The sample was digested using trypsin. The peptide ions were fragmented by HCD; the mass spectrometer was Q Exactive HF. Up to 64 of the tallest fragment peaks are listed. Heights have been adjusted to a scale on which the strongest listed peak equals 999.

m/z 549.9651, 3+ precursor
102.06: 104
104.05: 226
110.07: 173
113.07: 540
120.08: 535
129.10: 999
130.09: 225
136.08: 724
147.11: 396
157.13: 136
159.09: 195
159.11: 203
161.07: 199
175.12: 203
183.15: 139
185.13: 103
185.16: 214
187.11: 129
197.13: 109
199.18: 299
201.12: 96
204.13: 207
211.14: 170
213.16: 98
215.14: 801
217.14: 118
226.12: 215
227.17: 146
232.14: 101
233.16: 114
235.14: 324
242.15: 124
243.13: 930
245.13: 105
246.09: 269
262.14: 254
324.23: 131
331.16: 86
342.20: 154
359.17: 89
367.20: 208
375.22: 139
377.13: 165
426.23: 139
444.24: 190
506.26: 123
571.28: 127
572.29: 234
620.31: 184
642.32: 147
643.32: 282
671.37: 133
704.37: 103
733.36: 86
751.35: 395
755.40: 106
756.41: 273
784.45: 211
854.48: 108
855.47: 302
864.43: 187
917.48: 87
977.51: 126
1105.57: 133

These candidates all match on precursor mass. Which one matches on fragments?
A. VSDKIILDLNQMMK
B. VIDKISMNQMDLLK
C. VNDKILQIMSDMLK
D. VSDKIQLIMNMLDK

D

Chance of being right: 0.99
Ion assignments:
* 147.11 = y1
* 262.14 = y2
* 375.22 = y3
* 506.26 = y4
* 620.31 = y5
* 751.35 = y6
* 864.43 = y7
* 977.51 = y8
* 1105.57 = y9
* 187.11 = b2
* 671.37 = b6
* 784.45 = b7
* 129.10 = y1-H2O
* 130.09 = y1-NH3
* 159.11 = a2
* 331.16 = internal SDK
* 359.17 = internal IMN
* 377.13 = internal MNM
* 444.24 = internal SDKI
* 104.05 = imm. M